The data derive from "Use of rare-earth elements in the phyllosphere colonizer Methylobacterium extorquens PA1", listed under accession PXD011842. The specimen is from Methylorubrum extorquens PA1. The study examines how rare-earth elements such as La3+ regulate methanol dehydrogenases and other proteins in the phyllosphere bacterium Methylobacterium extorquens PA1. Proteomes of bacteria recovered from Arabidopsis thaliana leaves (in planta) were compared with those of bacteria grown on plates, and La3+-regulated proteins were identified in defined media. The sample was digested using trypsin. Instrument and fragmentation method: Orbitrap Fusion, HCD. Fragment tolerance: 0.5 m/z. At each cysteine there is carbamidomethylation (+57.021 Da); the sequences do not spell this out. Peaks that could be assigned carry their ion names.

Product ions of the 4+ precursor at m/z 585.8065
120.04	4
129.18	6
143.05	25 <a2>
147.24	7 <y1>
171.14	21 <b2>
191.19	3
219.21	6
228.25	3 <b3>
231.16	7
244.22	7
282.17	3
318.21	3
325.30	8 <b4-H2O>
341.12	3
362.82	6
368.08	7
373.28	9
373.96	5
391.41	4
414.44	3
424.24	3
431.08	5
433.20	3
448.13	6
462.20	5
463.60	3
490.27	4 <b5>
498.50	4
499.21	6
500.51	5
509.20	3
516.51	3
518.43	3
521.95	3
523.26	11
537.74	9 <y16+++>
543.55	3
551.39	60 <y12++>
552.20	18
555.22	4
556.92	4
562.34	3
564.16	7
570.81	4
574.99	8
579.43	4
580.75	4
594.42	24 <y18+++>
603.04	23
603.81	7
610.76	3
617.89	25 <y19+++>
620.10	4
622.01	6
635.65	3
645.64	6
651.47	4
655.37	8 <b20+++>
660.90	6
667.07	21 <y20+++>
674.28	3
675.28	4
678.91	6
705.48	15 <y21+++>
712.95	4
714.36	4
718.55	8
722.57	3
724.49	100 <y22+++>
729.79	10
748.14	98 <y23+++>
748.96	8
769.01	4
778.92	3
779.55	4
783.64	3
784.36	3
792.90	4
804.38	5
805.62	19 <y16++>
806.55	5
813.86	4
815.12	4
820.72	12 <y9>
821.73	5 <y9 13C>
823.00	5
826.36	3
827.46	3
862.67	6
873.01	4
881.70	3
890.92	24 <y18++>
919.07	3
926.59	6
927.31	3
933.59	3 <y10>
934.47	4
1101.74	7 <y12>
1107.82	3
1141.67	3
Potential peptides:
1. VAGDFAGIGKWHPAIGKAEGSGSK (near certain)
Formula: C105H162N30O31 | Calculated mass: 2339.2022 Da | Precursor mass error: -2.3 ppm | Intensity explained: 56% | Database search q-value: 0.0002